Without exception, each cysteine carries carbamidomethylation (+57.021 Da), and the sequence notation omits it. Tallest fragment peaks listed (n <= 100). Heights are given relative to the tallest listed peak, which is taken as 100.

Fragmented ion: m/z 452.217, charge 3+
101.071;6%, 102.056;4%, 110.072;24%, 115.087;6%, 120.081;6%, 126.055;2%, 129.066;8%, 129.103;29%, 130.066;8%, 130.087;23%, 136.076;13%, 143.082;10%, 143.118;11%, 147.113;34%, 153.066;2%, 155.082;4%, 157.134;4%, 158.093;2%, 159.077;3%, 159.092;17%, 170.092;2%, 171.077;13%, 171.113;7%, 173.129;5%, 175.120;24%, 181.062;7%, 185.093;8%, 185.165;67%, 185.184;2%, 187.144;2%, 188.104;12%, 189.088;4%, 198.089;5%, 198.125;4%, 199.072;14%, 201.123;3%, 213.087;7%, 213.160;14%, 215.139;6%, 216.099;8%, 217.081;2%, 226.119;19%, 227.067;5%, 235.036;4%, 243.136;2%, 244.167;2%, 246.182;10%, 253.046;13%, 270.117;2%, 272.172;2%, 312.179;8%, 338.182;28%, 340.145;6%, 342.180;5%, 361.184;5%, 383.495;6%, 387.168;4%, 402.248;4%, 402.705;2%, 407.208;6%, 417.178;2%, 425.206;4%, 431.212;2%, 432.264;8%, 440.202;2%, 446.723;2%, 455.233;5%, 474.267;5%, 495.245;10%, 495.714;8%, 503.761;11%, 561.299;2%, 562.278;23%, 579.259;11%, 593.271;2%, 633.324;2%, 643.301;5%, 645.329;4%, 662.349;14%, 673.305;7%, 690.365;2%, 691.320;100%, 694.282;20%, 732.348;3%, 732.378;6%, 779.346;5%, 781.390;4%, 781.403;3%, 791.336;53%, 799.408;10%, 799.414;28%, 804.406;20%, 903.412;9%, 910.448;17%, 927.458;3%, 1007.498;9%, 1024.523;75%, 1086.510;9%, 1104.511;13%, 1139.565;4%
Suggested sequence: NTDPQHTEWVK
Assignment confidence: 0.99
Modified residues: none; Intensity explained: 34%; Backbone bonds with an ion: 9 of 10; Protein: Adenylyl cyclase-associated protein (SMACR_01847, A0A8S9A8E0); Protein positions: 203-213; Neutral mass: 1353.629 Da; Stretches of unproven order: N1-T2
Assigned peaks:
147.113 → y1+
246.182 → y2+
432.264 → y3+
561.299 → y4+
662.349 → y5+
799.408 → y6+
927.458 → y7+
1024.523 → y8+
342.180 → y8+++
1139.565 → y9+
216.099 → b2+
129.103 → y1-H2O+
130.087 → y1-NH3+
645.329 → y5-NH3+
781.403 → y6-H2O+
910.448 → y7-NH3+
455.233 → y7-H2O++
1007.498 → y8-NH3+
503.761 → y8-H2O++
198.089 → b2-H2O+
199.072 → b2-NH3+
188.104 → a2+
417.178 → TEW internal
593.271 → PQHTE internal
779.346 → PQHTEW internal
101.071 → Q immonium
102.056 → E immonium
110.072 → H immonium
159.092 → W immonium

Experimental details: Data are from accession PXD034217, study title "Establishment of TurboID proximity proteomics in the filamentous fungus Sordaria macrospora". Taxon: Sordaria macrospora. Digestion of the proteins employed trypsin. The peptides were measured on Q Exactive HF. Processing: isotope clusters collapsed and converted to charge 1; other peaks left as measured.